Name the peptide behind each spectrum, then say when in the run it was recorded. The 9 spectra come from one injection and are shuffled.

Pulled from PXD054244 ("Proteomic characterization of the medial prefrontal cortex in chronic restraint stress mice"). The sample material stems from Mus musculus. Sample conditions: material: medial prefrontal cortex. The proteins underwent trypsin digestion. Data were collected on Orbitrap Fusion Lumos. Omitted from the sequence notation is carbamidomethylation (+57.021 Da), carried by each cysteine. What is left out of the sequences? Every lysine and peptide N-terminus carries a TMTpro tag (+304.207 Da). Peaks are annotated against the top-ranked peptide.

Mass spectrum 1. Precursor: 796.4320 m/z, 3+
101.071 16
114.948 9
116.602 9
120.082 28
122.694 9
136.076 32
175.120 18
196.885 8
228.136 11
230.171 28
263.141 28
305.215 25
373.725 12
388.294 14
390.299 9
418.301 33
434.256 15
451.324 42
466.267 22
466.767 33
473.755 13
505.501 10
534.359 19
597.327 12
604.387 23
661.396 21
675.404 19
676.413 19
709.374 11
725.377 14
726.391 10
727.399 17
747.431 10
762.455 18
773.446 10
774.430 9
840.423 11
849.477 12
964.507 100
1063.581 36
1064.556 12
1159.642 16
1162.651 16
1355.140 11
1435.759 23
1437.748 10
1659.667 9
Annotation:
451.324,y1
727.399,y3
418.301,b1
604.387,b2
661.396,b3
762.455,b4
849.477,b5
964.507,b6
1063.581,b7
1162.651,b8
534.359,y2-CH4SO
709.374,y3-H2O
390.299,a1
101.071,immonium Q
305.215,tag ion
Proposed peptides:
  LWGTSDVVQEIQEM(ox)K | very high, 99%
Retention time: 51.1 min

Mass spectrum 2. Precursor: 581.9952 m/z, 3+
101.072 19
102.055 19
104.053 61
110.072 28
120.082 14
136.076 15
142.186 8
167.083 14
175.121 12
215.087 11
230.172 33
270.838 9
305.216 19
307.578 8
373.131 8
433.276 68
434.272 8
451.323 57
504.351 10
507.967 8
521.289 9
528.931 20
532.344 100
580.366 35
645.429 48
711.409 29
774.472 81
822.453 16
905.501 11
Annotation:
451.323,y1
580.366,y2
711.409,y3
433.276,b1
532.344,b2
645.429,b3
774.472,b4
504.351,a2
101.072,immonium Q
102.055,immonium E
104.053,immonium M
305.216,tag ion
Proposed peptides:
  QVLEMQMEK | very high, 99%
Retention time: 39.5 min

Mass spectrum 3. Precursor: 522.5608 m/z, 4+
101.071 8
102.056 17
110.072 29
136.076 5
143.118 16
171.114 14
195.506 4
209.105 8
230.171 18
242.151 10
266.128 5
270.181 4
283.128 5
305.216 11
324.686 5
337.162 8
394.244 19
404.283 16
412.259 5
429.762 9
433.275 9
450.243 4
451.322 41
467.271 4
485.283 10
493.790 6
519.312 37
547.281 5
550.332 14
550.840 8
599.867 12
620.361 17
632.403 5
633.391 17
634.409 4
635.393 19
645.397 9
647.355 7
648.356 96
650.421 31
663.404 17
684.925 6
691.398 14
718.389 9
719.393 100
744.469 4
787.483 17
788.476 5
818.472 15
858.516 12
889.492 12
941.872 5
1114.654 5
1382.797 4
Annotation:
451.322,y1
650.421,y3
787.483,y4
394.244,y4^2+
858.516,y5
429.762,y5^2+
493.790,y6^2+
550.332,y7^2+
599.867,y8^2+
635.393,y9^2+
684.925,y10^2+
404.283,b1
519.312,b2
648.356,b3
719.393,b4
818.472,b5
889.492,b6
633.391,y3-NH3
485.283,y6-NH3^2+
620.361,a3
691.398,a4
143.118,AV-CO internal
171.114,AV internal
209.105,AH internal
242.151,LQ internal
266.128,HQ internal
270.181,VAV internal
337.162,QAH internal
412.259,AVLQ internal
101.071,immonium Q
102.056,immonium E
110.072,immonium H
305.216,tag ion
Proposed peptides:
  VDEAVAVLQAHQAK | very high, 99%
Retention time: 40.2 min

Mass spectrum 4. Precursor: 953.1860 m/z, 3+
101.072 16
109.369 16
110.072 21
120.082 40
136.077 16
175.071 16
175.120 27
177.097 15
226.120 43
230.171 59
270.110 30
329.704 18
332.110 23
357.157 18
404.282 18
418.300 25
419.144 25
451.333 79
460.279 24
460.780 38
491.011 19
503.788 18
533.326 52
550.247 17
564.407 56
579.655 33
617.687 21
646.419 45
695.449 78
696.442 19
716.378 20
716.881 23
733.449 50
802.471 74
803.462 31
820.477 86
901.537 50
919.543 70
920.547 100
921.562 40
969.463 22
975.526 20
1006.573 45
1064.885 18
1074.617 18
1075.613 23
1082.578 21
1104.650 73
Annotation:
564.407,y2
695.449,y3
920.547,y5
460.780,y5^2+
1104.650,y7
418.300,b1
533.326,b2
646.419,b3
733.449,b4
820.477,b5
919.543,b6
1006.573,b7
802.471,b5-H2O
901.537,b6-H2O
1075.613,b8-H2O
175.071,SS internal
226.120,PQ internal
332.110,SED internal
419.144,SSED internal
101.072,immonium Q
Proposed peptides:
  LDLSSVSSEDATMLPSPQMLK | very high, 99%
Retention time: 54.4 min

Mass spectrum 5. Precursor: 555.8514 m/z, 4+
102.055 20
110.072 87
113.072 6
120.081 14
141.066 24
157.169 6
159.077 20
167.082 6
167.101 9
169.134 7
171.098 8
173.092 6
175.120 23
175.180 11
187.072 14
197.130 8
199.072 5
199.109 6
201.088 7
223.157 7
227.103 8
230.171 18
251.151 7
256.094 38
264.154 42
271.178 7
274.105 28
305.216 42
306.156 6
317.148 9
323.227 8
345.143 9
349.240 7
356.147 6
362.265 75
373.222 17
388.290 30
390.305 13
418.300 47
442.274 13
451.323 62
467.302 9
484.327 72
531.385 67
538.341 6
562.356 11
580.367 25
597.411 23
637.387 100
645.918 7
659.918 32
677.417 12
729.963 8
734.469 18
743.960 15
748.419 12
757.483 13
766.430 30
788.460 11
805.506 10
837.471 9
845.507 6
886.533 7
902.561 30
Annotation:
175.120,y1
484.327,y4
597.411,y5
734.469,y6
805.506,y7
902.561,y8
845.507,y12^2+
418.300,b1
531.385,b2
757.483,b4
659.918,b6^2+
743.960,b8^2+
271.178,y2-NH3
467.302,y4-NH3
788.460,y11-NH3^2+
390.305,a1
306.156,PAH internal
356.147,PEE internal
102.055,immonium E
110.072,immonium H
305.216,tag ion
Proposed peptides:
  ILPEEKPAHLPVLR | very high, 99%
Retention time: 37.8 min

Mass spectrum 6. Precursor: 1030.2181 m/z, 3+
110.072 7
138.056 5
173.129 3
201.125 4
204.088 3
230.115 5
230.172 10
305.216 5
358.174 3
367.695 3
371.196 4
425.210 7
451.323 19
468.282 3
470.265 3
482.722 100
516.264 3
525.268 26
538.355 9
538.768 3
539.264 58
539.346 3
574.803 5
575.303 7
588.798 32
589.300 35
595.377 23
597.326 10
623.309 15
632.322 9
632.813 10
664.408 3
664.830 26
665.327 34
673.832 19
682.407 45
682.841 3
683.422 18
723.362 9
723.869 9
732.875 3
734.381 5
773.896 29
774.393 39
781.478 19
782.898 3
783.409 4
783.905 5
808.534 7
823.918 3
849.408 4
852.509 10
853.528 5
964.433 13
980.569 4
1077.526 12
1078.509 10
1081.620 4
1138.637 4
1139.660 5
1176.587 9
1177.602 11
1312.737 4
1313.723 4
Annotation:
451.323,y1
538.355,y2
595.377,y3
682.407,y4
781.478,y5
852.509,y6
980.569,y7
1081.620,y8
1138.637,y9
468.282,b1
597.326,b2
734.381,b3
367.695,b3^2+
849.408,b4
425.210,b4^2+
964.433,b5
482.722,b5^2+
1077.526,b6
539.264,b6^2+
1176.587,b7
588.798,b7^2+
632.322,b8^2+
682.841,b9^2+
782.898,b11^2+
664.408,y4-H2O
623.309,b8-H2O^2+
673.832,b9-H2O^2+
723.362,b10-H2O^2+
773.896,b11-H2O^2+
173.129,TV-CO internal
201.125,TV internal
230.115,TQ internal
358.174,GTQA internal
110.072,immonium H
305.216,tag ion
589.300,b7^2+ isotope
723.869,b10-H2O^2+ isotope
774.393,b11-H2O^2+ isotope
Proposed peptides:
  YEHDDIVSTVTVLSSGTQAVSGSK | very high, 99%
Retention time: 45.6 min

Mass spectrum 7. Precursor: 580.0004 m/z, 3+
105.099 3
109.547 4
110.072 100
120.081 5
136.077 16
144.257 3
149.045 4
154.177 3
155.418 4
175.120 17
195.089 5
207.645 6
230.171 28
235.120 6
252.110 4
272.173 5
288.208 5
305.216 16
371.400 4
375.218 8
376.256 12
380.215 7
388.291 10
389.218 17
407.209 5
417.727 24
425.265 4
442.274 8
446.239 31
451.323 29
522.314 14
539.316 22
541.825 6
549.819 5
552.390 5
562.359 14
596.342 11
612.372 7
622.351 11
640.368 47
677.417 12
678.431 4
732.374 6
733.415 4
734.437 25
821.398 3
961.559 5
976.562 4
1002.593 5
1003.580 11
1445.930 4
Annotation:
451.323,y1
677.417,y3
734.437,y4
961.559,y7
549.819,y8^2+
376.256,b1
539.316,b2
640.368,b3
389.218,b4^2+
417.727,b5^2+
446.239,b6^2+
562.359,y2-H2O
622.351,b3-H2O
380.215,b4-H2O^2+
612.372,a3
195.089,HG internal
252.110,HGG internal
110.072,immonium H
136.077,immonium Y
305.216,tag ion
Proposed peptides:
  AYTHGGLGPEK | very high, 99%
Retention time: 24.9 min

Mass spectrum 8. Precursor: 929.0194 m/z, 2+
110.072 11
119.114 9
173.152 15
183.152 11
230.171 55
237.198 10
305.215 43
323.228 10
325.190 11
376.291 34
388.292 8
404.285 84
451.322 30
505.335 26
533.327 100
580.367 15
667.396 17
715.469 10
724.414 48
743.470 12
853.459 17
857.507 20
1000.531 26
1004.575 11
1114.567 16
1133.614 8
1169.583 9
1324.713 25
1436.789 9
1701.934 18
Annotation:
451.322,y1
580.367,y2
667.396,y3
724.414,y4
853.459,y5
1000.531,y6
1114.567,y7
1324.713,y9
404.285,b1
533.327,b2
743.470,b4
857.507,b5
1004.575,b6
1133.614,b7
376.291,a1
505.335,a2
715.469,a4
325.190,PLN internal
305.215,tag ion
Proposed peptides:
  VEPLNFEGSEK | very high, 99%
Retention time: 40.0 min

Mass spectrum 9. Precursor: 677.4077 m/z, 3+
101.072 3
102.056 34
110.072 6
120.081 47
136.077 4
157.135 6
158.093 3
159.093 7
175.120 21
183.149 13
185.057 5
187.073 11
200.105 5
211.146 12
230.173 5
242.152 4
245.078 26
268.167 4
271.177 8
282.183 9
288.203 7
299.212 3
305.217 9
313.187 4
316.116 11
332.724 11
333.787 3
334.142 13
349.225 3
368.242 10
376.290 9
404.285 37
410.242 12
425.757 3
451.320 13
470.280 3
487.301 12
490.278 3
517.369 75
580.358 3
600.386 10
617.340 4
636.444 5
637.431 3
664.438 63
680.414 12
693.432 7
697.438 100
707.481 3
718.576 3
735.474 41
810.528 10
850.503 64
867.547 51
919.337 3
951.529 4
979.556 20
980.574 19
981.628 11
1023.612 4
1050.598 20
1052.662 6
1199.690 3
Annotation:
175.120,y1
288.203,y2
487.301,y4
600.386,y5
697.438,y6
349.225,y6^2+
810.528,y7
867.547,y8
404.285,b1
517.369,b2
664.438,b3
735.474,b4
850.503,b5
979.556,b6
158.093,y1-NH3
271.177,y2-NH3
470.280,y4-NH3
680.414,y6-NH3
425.757,y8-NH3^2+
376.290,a1
636.444,a3
707.481,a4
183.149,LP-CO internal
187.073,AD internal
200.105,AQ internal
211.146,LP internal
242.152,QL internal
245.078,DE internal
268.167,GLP internal
282.183,PLA internal
313.187,LAQ internal
316.116,ADE internal
334.142,FAD internal
410.242,PLAQ internal
101.072,immonium Q
102.056,immonium E
120.081,immonium F
305.217,tag ion
Proposed peptides:
  VLFADEALGLPLAQLR | very high, 99%
Retention time: 58.8 min